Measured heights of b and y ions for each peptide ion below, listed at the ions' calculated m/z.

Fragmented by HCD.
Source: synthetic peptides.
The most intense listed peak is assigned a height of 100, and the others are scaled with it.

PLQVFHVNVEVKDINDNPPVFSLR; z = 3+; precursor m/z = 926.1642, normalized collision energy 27
175.119	10% "y1"
211.144	14% "b2"
339.203	43% "b3"
375.235	10% "y3"
408.242	24% "y7(2+)"
438.271	19% "b4"
522.303	14% "y4"
582.314	14% "b10(2+)"
585.340	14% "b5"
718.425	24% "y6"
722.398	19% "b6"
753.409	43% "b13(2+)"
757.902	14% "y13(2+)"
807.436	10% "y14(2+)"
809.951	14% "b14(2+)"
815.477	100% "y7"
821.467	14% "b7"
866.973	10% "b15(2+)"
921.491	10% "y16(2+)"
924.486	38% "b16(2+)"
929.520	52% "y8"
935.510	10% "b8"
978.513	14% "y17(2+)"
981.508	24% "b17(2+)"
1028.047	14% "y18(2+)"
1034.578	14% "b9"
1044.547	29% "y9"
1096.577	24% "y19(2+)"
1158.590	38% "y10"
1163.621	19% "b10"
1170.111	24% "y20(2+)"
1219.645	10% "y21(2+)"
1262.689	19% "b11"
1271.674	14% "y11"
1283.674	10% "y22(2+)"
1386.701	24% "y12"

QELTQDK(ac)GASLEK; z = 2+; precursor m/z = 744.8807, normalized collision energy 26
147.113	22% "y1"
258.108	54% "b2"
276.155	21% "y2"
371.193	35% "b3"
389.239	17% "y3"
472.240	10% "b4"
476.271	40% "y4"
509.264	12% "y9(2+)"
547.309	11% "y5"
559.788	41% "y10(2+)"
604.330	64% "y6"
616.330	17% "y11(2+)"
715.326	9% "b6"
774.436	46% "y7"
889.463	91% "y8"
1017.521	62% "y9"
1118.569	100% "y10"
1231.653	73% "y11"
1342.649	4% "b12"
1360.695	7% "y12"

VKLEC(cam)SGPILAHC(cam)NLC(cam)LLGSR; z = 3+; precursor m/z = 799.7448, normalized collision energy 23
228.171	38% "b2"
615.298	25% "y10(2+)"
840.937	12% "y15(2+)"
884.453	25% "y16(2+)"
964.469	38% "y17(2+)"
1028.990	50% "y18(2+)"
1085.532	100% "y19(2+)"
1092.529	25% "y9"

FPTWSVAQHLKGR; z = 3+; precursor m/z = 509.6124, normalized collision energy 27
175.119	8% "y1"
232.140	4% "y2"
245.128	19% "b2"
305.693	5% "y5(2+)"
346.176	7% "b3"
360.235	10% "y3"
369.722	1% "y6(2+)"
405.241	7% "y7(2+)"
454.775	11% "y8(2+)"
473.319	11% "y4"
498.291	59% "y9(2+)"
527.759	3% "b9(2+)"
532.255	1% "b4"
584.301	3% "b10(2+)"
591.331	66% "y10(2+)"
610.378	8% "y5"
641.854	100% "y11(2+)"
648.348	4% "b11(2+)"
690.381	38% "y12(2+)"
738.437	4% "y6"
789.393	1% "b7"
809.474	7% "y7"
908.542	1% "y8"
917.452	3% "b8"
995.574	8% "y9"

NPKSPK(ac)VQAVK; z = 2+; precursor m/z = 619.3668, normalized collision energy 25
147.113	10% "y1"
212.103	5% "b2"
246.181	5% "y2"
317.218	5% "y3"
340.198	14% "b3"
406.255	4% "y7(2+)"
427.230	18% "b4"
445.277	4% "y4"
449.771	2% "y8(2+)"
461.261	4% "b8(2+)"
496.780	13% "b9(2+)"
513.819	100% "y9(2+)"
544.345	2% "y5"
546.314	4% "b10(2+)"
562.345	35% "y10(2+)"
793.457	3% "b7"
811.504	38% "y7"
898.536	54% "y8"
921.515	1% "b8"
992.552	5% "b9"
1026.631	10% "y9"
1091.621	5% "b10"

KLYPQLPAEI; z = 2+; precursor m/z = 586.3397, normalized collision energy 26
132.102	33% "y1"
261.145	11% "y2"
405.250	45% "b3"
429.234	71% "y4"
542.318	9% "y5"
630.361	9% "b5"
743.445	100% "b6"
767.430	38% "y7"
911.535	60% "b8"
930.493	8% "y8"
1040.578	52% "b9"

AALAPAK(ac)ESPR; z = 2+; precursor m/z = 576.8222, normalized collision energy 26
143.081	4% "b2"
256.166	46% "b3"
272.172	1% "y2"
327.203	17% "b4"
359.204	2% "y3"
413.725	64% "y7(2+)"
449.243	20% "y8(2+)"
488.246	3% "y4"
505.785	2% "y9(2+)"
658.352	3% "y5"
729.389	4% "y6"
826.442	100% "y7"
897.479	16% "y8"
1010.563	3% "y9"

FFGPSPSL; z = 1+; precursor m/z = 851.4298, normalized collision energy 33
219.134	8% "y2"
295.144	7% "b2"
316.187	100% "y3"
352.166	9% "b3"
403.219	9% "y4"
500.271	14% "y5"
536.250	5% "b5"
557.293	21% "y6"
704.361	4% "y7"
720.335	2% "b7"

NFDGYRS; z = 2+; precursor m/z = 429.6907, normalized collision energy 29
106.050	1% "y1"
262.119	7% "b2"
262.151	10% "y2"
377.146	2% "b3"
425.214	6% "y3"
482.236	93% "y4"
597.263	100% "y5"
744.331	17% "y6"

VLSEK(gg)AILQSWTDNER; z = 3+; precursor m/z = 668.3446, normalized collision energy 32
175.119	17% "y1"
213.160	39% "b2"
300.192	4% "b3"
304.162	8% "y2"
418.204	33% "y3"
429.234	2% "b4"
533.231	22% "y4"
634.279	80% "y5"
671.372	5% "b5"
685.377	3% "b11(2+)"
742.409	18% "b6"
787.900	6% "y12(2+)"
820.358	48% "y6"
855.493	22% "b7"
895.937	3% "y14(2+)"
907.390	100% "y7"
968.578	7% "b8"
1035.449	40% "y8"
1148.533	37% "y9"
1261.617	16% "y10"
1332.654	14% "y11"

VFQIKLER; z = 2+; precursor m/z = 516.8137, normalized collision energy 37
175.119	35% "y1"
247.144	21% "b2"
273.174	4% "y4(2+)"
304.162	12% "y2"
329.716	3% "y5(2+)"
375.203	19% "b3"
393.745	7% "y6(2+)"
417.246	29% "y3"
467.279	49% "y7(2+)"
488.287	16% "b4"
545.341	77% "y4"
658.425	100% "y5"
786.483	93% "y6"
933.552	20% "y7"